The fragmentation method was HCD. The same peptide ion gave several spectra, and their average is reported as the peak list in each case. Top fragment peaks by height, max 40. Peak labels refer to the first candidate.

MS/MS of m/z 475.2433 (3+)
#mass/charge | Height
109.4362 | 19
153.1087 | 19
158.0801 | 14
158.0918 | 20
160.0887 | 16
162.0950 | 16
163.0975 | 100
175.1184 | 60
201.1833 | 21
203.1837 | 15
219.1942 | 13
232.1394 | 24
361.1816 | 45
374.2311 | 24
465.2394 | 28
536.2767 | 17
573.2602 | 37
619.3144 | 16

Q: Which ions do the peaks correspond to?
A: 158.0918 -> y1-NH3, 175.1184 -> y1, 232.1394 -> y2, 361.1816 -> y3, 465.2394 -> b1, 536.2767 -> b2, 573.2602 -> y5, 619.3144 -> b3-H2O

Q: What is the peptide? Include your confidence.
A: [+304.2054]-C[+57.0215]ATITPDEGR
Estimated confidence: confident
Not ruled out: none in contention

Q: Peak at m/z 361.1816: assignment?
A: m/z 361.1816 is assigned as y3, that is, the last 3 residues (EGR), charge 1+.

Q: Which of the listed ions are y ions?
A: y1, y2, y3 and y5.

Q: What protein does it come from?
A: Cytosolic isocitrate dehydrogenase [NADP] (CICDH, Q9SRZ6), residues 75 to 84; the same sequence is also encoded elsewhere (other genes: 1).

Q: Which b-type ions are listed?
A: b1 and b2.